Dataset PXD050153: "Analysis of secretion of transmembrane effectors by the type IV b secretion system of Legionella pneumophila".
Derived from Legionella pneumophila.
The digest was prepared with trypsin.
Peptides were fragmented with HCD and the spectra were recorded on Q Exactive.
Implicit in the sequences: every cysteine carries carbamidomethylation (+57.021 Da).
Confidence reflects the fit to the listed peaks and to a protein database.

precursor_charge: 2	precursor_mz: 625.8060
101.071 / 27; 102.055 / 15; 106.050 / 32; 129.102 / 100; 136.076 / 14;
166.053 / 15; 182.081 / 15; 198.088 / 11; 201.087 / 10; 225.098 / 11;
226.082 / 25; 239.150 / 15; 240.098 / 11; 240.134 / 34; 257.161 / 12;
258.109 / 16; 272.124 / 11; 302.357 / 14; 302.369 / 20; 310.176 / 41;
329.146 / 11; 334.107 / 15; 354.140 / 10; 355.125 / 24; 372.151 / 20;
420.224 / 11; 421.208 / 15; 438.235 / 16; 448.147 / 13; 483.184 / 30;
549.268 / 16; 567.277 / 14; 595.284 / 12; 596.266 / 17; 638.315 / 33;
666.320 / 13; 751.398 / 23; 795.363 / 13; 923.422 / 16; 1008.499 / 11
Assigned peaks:
182.081	y1
310.176	y2
438.235	y3
567.277	y4
638.315	y5
751.398	y6
1008.499	y8
372.151	b3
420.224	y3-H2O
421.208	y3-NH3
549.268	y4-H2O
225.098	b2-H2O
226.082	b2-NH3
354.140	b3-H2O
355.125	b3-NH3
483.184	b4-NH3
595.284	b5-H2O
596.266	b5-NH3
666.320	b6-H2O
795.363	b7-H2O
923.422	b8-H2O
101.071	a1
201.087	int. AE
240.098	int. EQ-H2O
257.161	int. QK
258.109	int. EQ
329.146	int. AEQ
102.055	imm E
136.076	imm Y
Candidate sequences:
1) QNEQLAEQKY - high
Elemental formula: C53H83N15O20 | Precursor mass error: +2.8 ppm | Share of listed intensity explained: 64% | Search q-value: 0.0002 | Measured neutral mass: 1249.597 Da | Cleavage: one end was not made by the enzyme